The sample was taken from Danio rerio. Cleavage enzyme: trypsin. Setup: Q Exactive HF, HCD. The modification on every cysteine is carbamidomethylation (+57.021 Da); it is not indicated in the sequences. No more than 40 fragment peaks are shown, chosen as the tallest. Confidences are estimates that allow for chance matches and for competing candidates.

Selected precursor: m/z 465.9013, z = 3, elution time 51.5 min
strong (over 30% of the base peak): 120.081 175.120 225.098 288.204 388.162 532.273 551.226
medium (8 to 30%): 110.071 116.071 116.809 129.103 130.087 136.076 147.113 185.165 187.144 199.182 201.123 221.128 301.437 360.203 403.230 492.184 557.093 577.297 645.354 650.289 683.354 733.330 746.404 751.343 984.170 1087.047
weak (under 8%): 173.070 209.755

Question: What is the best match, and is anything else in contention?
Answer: SHYYVTIEDLR
Match probability: 99%
Other possibilities: none close

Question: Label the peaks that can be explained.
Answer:
y2 288.204
y4 532.273
b3 388.162
y1 175.120
b4 551.226
b2 225.098
b6-H2O 733.330
y5 645.354
imm(H) 110.071
y3 403.230
y6 746.404
imm(Y) 136.076
b5 650.289
b6 751.343
int(VT) 201.123
y9-H2O^2 577.297

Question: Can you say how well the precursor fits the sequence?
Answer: The error is -0.7 ppm relative to the theoretical m/z of 465.9016.

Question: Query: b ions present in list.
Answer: b2, b3, b4, b5 and b6.

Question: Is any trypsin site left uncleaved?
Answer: The peptide contains none.

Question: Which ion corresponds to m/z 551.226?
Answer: m/z 551.226 corresponds to b4, i.e. the first 4 residues (SHYY), charge 1+.